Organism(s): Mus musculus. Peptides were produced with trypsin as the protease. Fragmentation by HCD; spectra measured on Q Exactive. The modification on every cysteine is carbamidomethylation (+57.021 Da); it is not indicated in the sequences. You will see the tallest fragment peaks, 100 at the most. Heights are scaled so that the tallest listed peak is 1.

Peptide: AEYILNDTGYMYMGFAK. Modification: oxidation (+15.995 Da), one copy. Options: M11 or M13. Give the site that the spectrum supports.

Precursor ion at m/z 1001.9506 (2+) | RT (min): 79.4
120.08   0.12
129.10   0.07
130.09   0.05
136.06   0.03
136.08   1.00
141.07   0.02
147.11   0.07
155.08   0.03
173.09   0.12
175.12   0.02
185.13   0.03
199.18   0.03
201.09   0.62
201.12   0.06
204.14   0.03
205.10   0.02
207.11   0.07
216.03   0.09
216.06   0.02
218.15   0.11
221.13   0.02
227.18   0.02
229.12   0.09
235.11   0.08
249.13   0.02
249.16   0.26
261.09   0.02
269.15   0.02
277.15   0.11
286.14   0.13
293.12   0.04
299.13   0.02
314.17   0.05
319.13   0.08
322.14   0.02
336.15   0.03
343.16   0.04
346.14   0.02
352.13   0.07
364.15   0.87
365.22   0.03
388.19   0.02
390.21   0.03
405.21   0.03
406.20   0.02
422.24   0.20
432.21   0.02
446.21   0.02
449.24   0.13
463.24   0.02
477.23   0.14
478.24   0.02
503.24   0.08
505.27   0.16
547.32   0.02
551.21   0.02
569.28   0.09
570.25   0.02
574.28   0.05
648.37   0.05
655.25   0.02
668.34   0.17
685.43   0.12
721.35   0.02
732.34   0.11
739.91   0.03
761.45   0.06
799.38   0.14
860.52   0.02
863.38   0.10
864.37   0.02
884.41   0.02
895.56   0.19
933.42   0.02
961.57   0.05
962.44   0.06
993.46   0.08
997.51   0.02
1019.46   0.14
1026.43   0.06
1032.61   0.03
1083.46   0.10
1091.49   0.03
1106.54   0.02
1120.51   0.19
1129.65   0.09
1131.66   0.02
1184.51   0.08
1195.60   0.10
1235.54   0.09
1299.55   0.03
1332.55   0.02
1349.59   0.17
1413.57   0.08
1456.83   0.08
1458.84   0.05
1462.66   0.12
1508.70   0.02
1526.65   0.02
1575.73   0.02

The location is M13: AEYILNDTGYMYM[Oxidation]GFAK. The modification must be on M13, not on M11, to fit y5 at 569.28 and y6 at 732.34.

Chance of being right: 99%
Assigned peaks: 120.08 (F immonium) | 129.10 (y1-H2O) | 130.09 (y1-NH3) | 136.08 (Y immonium) | 147.11 (y1) | 173.09 (a2) | 199.18 (internal IL-CO) | 201.09 (b2) | 201.12 (y2-NH3) | 205.10 (internal GF) | 218.15 (y2) | 227.18 (internal IL) | 249.16 (internal YI-CO) | 277.15 (internal YI) | 293.12 (internal EY) | 322.14 (internal TGY) | 336.15 (a3) | 343.16 (internal LND) | 346.14 (b3-H2O) | 352.13 (internal GYM) | 364.15 (b3) | 365.22 (y3) | 388.19 (internal EYI-H2O) | 405.21 (y4-NH3) | 406.20 (internal EYI) | 422.24 (y4) | 449.24 (a4) | 477.23 (b4) | 505.27 (y5-CH4SO) | 569.28 (y5) | 668.34 (y6-CH4SO) | 732.34 (y6) | 799.38 (y7-CH4SO) | 863.38 (y7) | 962.44 (y8-CH4SO) | 1019.46 (y9-CH4SO) | 1026.43 (y8) | 1083.46 (y9) | 1184.51 (y10) | 1235.54 (y11-CH4SO) | 1299.55 (y11) | 1349.59 (y12-CH4SO) | 1413.57 (y12) | 1462.66 (y13-CH4SO) | 1526.65 (y13)